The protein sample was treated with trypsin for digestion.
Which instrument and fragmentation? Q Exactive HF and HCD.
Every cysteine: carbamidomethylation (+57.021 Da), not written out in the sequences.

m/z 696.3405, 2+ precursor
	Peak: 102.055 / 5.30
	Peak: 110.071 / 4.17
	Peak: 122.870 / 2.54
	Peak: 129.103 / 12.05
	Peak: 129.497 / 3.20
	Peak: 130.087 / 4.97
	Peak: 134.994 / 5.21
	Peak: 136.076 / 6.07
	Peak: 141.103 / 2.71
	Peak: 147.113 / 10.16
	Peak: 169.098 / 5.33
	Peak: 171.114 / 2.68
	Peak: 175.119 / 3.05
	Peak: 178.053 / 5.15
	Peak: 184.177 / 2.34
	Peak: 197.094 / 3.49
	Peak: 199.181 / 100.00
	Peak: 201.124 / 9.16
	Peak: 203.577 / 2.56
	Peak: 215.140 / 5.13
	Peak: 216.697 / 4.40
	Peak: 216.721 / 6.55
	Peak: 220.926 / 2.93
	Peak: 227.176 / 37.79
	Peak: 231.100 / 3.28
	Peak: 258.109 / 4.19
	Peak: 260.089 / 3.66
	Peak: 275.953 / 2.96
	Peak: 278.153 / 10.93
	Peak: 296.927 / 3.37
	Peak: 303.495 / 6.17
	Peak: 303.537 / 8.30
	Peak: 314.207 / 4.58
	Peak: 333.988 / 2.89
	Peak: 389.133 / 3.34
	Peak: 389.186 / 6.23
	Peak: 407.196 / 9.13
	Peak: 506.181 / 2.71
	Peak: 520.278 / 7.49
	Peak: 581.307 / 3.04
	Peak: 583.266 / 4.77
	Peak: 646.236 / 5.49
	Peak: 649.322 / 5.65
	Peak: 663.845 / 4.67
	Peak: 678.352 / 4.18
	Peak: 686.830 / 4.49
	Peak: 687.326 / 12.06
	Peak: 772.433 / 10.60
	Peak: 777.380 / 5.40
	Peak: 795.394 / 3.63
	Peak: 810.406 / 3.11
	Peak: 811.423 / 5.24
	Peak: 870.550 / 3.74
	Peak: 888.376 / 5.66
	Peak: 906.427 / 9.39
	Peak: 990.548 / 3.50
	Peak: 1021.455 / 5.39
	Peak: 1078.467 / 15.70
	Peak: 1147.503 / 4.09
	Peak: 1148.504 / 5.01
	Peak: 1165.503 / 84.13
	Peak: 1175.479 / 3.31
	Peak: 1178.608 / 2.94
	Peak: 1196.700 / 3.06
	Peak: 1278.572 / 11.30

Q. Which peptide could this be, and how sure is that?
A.
#1 ILSGDEQEIEMK, probability 99%

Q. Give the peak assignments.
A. {"102.055": "imm. E", "129.103": "y1-H2O", "130.087": "y1-NH3", "147.113": "y1", "199.181": "a2", "201.124": "internal LS", "227.176": "b2", "258.109": "internal EQ", "260.089": "internal SGD", "278.153": "y2", "314.207": "b3", "389.133": "internal SGDE", "389.186": "y3-H2O", "407.196": "y3", "520.278": "y4", "649.322": "y5", "687.326": "precursor-H2O++", "777.380": "y6", "906.427": "y7", "1021.455": "y8", "1078.467": "y9", "1147.503": "y10-H2O", "1148.504": "y10-H2O M+1", "1165.503": "y10", "1278.572": "y11"}

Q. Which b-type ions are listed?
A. b2 and b3.